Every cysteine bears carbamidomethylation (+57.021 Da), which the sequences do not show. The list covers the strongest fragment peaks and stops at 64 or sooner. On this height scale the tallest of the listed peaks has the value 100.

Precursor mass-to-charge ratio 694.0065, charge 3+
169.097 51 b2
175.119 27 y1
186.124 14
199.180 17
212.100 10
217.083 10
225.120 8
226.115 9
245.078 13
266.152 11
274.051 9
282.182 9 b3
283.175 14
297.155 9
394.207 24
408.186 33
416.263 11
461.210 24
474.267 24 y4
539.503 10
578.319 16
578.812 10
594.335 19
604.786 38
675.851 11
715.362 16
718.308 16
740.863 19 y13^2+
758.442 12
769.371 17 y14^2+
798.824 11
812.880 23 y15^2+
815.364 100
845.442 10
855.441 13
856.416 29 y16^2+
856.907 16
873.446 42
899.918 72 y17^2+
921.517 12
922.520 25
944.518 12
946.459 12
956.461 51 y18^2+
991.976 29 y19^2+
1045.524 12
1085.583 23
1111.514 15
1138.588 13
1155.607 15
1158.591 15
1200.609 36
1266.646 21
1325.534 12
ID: PAISSSGPAGSYRPYDEGLR
Probability: 90%
Mods: none
Elemental formula: C90H138N26O31
Calculated mass: 2079.0021 Da
Mass error: -2.1 ppm
Bond coverage: 9 of 19
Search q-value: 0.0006
Protein: Lysosomal alpha-glucosidase (GAA, P10253)
Taxon: Homo sapiens

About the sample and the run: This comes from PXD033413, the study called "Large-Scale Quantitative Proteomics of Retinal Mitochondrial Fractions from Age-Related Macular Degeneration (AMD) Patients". Sample organism: Homo sapiens. The sample was digested using trypsin. Measurements were performed with Orbitrap Fusion Lumos as the instrument.